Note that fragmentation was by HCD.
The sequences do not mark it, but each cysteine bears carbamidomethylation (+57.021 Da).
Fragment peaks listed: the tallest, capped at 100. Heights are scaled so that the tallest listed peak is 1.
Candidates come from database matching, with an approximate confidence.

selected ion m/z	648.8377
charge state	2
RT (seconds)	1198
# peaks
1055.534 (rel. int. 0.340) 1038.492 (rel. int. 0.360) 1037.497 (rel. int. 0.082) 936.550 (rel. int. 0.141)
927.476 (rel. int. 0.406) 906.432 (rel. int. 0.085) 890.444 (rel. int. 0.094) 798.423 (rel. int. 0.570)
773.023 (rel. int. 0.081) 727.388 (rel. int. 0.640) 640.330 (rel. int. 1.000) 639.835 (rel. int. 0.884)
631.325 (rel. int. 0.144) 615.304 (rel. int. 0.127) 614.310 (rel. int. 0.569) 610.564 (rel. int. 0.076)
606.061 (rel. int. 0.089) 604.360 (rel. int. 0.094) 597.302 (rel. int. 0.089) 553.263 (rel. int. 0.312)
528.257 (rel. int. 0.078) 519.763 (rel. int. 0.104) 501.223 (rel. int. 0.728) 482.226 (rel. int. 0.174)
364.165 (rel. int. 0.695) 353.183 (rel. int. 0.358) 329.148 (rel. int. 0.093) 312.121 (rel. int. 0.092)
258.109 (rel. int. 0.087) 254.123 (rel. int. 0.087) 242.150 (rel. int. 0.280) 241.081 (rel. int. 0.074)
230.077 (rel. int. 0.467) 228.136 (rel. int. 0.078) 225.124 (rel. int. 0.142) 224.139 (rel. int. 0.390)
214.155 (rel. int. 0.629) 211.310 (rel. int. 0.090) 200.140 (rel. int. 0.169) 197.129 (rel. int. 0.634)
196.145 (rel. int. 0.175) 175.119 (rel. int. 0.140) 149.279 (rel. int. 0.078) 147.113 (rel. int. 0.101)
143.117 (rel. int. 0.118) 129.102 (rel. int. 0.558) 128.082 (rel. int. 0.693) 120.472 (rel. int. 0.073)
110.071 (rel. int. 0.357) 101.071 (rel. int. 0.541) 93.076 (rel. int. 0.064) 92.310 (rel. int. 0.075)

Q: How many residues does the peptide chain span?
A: Length: 11 residues.

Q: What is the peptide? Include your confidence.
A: QLQEALLHCGK
Confidence in the match: confident

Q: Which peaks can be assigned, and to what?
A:
m/z 101.071: a1
m/z 110.071: imm. H
m/z 129.102: y1-H2O
m/z 147.113: y1
m/z 214.155: a2
m/z 224.139: b2-H2O
m/z 225.124: b2-NH3
m/z 242.150: b2
m/z 258.109: QE internal
m/z 329.148: QEA internal
m/z 353.183: b3-NH3
m/z 364.165: y3
m/z 482.226: b4-NH3
m/z 501.223: y4
m/z 519.763: y9-NH3²⁺
m/z 553.263: b5-NH3
m/z 614.310: y5
m/z 639.835: prec-H2O²⁺
m/z 640.330: prec-NH3²⁺
m/z 727.388: y6
m/z 798.423: y7
m/z 927.476: y8
m/z 1038.492: y9-NH3
m/z 1055.534: y9

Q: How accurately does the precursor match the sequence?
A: A theoretical m/z of 648.8401 puts the error at -3.7 ppm.